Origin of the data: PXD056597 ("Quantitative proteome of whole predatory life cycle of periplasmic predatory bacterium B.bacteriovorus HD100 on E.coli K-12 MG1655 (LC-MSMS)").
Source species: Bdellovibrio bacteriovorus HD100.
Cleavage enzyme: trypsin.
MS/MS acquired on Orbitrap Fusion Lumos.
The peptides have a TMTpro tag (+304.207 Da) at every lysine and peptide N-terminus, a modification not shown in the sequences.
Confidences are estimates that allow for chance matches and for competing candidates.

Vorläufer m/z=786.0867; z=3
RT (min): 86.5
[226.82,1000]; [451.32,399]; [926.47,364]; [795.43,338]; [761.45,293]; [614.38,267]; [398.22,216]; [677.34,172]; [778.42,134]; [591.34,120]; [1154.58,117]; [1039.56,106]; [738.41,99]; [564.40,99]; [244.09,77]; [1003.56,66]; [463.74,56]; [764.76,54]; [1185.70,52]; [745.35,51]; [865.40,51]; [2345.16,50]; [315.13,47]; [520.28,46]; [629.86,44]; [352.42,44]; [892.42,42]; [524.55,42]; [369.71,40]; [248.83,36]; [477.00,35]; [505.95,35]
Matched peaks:
- 451.32: y1 +K
- 614.38: y2 +Y
- 761.45: y3 +F
- 591.34: b3 +TAN
- 738.41: b4 +F
- 795.43: b5 +G
- 926.47: b6 +M
- 1039.56: b7 +L
- 1154.58: b8 +D
- 244.09: internal DQ
- 315.13: internal DQA
Top candidate: TANFGMLDQAEIFYK
Estimated probability: 99%
Source protein: Porin (Bd0425, Q6MQN6) | Location: 95-109